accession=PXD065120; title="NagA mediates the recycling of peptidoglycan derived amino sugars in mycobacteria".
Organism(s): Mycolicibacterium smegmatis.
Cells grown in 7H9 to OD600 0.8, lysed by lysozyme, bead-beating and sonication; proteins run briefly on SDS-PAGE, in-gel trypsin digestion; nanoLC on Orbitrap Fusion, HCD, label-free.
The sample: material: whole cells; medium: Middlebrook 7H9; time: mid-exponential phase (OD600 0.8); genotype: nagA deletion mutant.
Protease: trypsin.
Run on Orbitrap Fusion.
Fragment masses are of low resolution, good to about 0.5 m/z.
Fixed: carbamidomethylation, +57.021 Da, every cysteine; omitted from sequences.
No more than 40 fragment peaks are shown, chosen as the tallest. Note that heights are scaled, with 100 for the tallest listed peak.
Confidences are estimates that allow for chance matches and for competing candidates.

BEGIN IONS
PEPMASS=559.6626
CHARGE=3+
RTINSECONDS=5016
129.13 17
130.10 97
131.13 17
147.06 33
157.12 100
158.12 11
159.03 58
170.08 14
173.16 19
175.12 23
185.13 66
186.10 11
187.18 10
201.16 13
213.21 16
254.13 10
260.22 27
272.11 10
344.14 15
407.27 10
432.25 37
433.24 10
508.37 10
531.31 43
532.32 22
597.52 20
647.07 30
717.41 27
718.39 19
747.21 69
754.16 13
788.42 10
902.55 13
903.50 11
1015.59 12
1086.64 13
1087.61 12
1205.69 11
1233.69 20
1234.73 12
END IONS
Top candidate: AISLVGRPLYEAFIK
Confidence: 99%
Competing matches: nothing close
Calculated monoisotopic mass: 1675.9661 Da | Error: -0.1 ppm | Matched intensity: 49% | Backbone bonds with an ion: 7 of 14 | Protein: UDP-galactopyranose mutase (glf, I7GAR6) | Location: 154-168
Annotation: 129.13 (y(1)-H2O), 130.10 (y(1)-NH3), 147.06 (y(1)), 157.12 (a(2)), 185.13 (b(2)), 254.13 (b(3)-H2O), 260.22 (y(2)), 272.11 (b(3)), 407.27 (y(3)), 597.52 (y(10)++), 647.07 (y(11)++), 747.21 (y(13)++)